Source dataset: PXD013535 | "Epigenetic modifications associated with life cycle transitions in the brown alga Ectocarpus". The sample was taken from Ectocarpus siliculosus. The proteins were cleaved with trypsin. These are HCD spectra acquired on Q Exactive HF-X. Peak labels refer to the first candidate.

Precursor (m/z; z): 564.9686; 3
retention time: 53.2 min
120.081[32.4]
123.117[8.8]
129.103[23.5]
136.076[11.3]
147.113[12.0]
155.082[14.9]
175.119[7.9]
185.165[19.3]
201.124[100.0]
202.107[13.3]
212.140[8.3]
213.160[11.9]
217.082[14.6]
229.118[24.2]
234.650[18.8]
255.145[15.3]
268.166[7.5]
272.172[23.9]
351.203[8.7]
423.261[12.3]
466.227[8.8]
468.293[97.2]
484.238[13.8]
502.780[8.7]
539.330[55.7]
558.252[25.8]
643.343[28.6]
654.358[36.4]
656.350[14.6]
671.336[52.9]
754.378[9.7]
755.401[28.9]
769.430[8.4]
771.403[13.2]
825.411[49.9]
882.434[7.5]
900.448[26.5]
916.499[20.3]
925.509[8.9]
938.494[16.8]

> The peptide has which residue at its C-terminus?
Arginine [R].

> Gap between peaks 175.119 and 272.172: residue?
Gap: 97.053 | Match: proline (P) | Residue mass: 97.053

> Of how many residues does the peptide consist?
Length: 16 residues.

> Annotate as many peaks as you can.
175.119 y1 +R | 272.172 y2 +P | 468.293 y4 +PV | 234.650 y4^2+ | 539.330 y5 +A | 654.358 y6 +D | 755.401 y7 +T | 925.509 y9 +GL | 558.252 b5 | 671.336 b6 +I | 825.411 b8 +PG | 938.494 b9 +L | 255.145 y2-17 | 502.780 y10-18^2+ | 155.082 internal PG | 217.082 internal TD | 268.166 internal IPG | 484.238 internal PGLTD

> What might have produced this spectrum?
KGEQDIPGLTDAPVPR
Probability: 0.99
Probable second peptide in the scan: DLEQGYYLK (2+, m/z 564.78): 147.113 y1 | 229.118 b2 | 423.261 y3 | 643.343 y5 | 771.403 y6 | 900.448 y7